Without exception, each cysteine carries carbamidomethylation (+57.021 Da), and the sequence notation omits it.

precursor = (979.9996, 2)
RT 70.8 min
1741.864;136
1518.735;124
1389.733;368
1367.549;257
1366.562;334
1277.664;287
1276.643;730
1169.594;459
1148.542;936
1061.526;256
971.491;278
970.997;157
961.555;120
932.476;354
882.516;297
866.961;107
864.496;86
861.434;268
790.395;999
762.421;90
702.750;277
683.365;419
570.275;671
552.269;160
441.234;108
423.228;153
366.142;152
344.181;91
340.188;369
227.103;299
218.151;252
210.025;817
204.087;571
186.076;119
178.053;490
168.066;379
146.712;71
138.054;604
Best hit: PELTEIKSEAAPSTSAEAK
Confidence: secure, 99%
Mods: none | Theoretical neutral mass: 1957.9844 Da | Precursor error: +0.1 ppm | Share of listed intensity explained: 61% | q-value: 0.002 | From protein: Nascent polypeptide-associated complex subunit alpha (Nacalpha, Q94518) | Position in protein: 2-20 | Species: Drosophila melanogaster | Residues the ladder does not order: P1-E2, P12-E17, A18-K19
Peak identities: [(218.151, "y2"), (227.103, "b2"), (340.188, "b3"), (344.181, "internal ELT"), (423.228, "b4-H2O"), (441.234, "b4"), (552.269, "b5-H2O"), (570.275, "b5"), (683.365, "b6"), (790.395, "y8"), (861.434, "y9"), (866.961, "y17^2+"), (932.476, "y10"), (970.997, "precursor-H2O^2+"), (971.491, "precursor-NH3^2+"), (1061.526, "y11"), (1148.542, "y12"), (1169.594, "b11"), (1276.643, "y13"), (1389.733, "y14"), (1518.735, "y15"), (1741.864, "b17")]

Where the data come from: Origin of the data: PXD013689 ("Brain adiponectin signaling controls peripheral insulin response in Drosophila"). Taxonomy: Drosophila melanogaster. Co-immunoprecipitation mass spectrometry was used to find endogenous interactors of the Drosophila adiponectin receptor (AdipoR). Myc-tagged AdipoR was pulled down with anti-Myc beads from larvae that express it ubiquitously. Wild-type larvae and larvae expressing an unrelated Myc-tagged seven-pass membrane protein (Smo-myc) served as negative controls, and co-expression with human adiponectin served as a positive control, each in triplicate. Sample details: material: whole larvae lysate; extract: anti-Myc immunoprecipitation. Digested with trypsin. Spectra from Q Exactive.